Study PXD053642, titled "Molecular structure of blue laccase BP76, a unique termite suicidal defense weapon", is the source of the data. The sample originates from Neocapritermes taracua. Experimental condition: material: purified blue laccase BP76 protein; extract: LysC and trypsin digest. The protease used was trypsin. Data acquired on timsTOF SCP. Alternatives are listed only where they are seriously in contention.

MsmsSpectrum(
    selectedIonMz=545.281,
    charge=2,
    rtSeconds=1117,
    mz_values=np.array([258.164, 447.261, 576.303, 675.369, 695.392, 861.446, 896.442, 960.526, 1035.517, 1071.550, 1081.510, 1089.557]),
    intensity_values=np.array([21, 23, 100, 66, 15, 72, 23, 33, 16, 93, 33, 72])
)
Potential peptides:
* EVWVESGKR, probability 99%
Theoretical neutral mass: 1088.5615 Da | Intensity explained: 59% | Bonds covered: 4 of 8 | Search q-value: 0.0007 | Source protein: Laccase BP76 (A0A0S3AND7) | Measured neutral mass: 1088.547 Da | Residues the ladder does not order: E1-V2, S6-R9
Ions assigned:
| m/z | ion |
|---|---|
| 447.26 | y4 |
| 576.30 | y5 |
| 675.37 | y6 |
| 861.45 | y7 |
| 1089.56 | p |